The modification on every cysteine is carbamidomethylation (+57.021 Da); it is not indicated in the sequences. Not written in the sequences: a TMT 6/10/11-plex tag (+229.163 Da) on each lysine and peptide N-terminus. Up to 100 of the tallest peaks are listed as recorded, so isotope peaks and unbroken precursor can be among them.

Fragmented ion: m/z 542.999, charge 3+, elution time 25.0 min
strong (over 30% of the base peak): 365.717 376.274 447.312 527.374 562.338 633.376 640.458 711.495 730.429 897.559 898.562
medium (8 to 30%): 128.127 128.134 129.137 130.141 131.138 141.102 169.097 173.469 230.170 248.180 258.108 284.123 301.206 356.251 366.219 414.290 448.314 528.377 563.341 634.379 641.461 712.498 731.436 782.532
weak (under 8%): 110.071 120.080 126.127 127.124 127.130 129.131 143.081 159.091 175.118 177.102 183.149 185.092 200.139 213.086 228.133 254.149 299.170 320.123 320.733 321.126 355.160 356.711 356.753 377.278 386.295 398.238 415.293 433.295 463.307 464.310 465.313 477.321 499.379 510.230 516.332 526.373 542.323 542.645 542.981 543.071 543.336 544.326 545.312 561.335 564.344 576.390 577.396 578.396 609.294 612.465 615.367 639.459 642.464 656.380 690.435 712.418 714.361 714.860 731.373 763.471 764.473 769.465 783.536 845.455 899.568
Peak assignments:
* 376.274 = y1
* 447.312 = y2
* 562.338 = y3
* 633.376 = y4
* 730.429 = y5
* 365.717 = y5^2+
* 845.455 = y6
* 301.206 = b1
* 414.290 = b2
* 527.374 = b3
* 640.458 = b4
* 711.495 = b5
* 782.532 = b6
* 897.559 = b7
* 544.326 = y3-H2O
* 545.312 = y3-NH3
* 615.367 = y4-H2O
* 386.295 = a2
* 499.379 = a3
* 612.465 = a4
* 141.102 = internal-PA-CO
* 143.081 = internal-AA
* 169.097 = internal-PA
* 185.092 = internal-DP-CO
* 213.086 = internal-DP
* 258.108 = internal-AAD
* 284.123 = internal-ADP
* 355.160 = internal-AADP
* 230.170 = whole tag
* 126.127 = reporter ion
* 127.124 = reporter ion
* 127.130 = reporter ion
* 128.127 = reporter ion
* 128.134 = reporter ion
* 129.131 = reporter ion
* 129.137 = reporter ion
* 130.141 = reporter ion
* 131.138 = reporter ion
* 366.219 = y5^2+ 13C
* 377.278 = y1 13C
* 415.293 = b2 13C
* 448.314 = y2 13C
* 528.377 = b3 13C
* 563.341 = y3 13C
* 564.344 = y3 13C2
* 634.379 = y4 13C
* 641.461 = b4 13C
* 642.464 = b4 13C2
* 712.498 = b5 13C
* 731.436 = y5 13C
* 783.536 = b6 13C
* 898.562 = b7 13C
* 899.568 = b7 13C2
Possible peptides:
#1 AILLAADPAN[+0.9840]AK - 0.99
Explained intensity: 84%
Cleavages seen: 11 of 11
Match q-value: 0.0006
Neutral mass: 1625.975 Da
Order not fixed by the main ion series: none

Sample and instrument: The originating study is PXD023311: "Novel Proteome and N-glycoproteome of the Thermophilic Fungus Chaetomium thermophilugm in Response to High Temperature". Organism: Thermochaetoides thermophila. Experimental condition: strain: CGMCC 3.17990; material: mycelium; medium: CCM medium; time: 3 days growth; temperature: 30, 50 and 55 °C mixed in one TMT set; fraction: 3. The protease here was trypsin. Acquisition: HCD on Q Exactive Plus.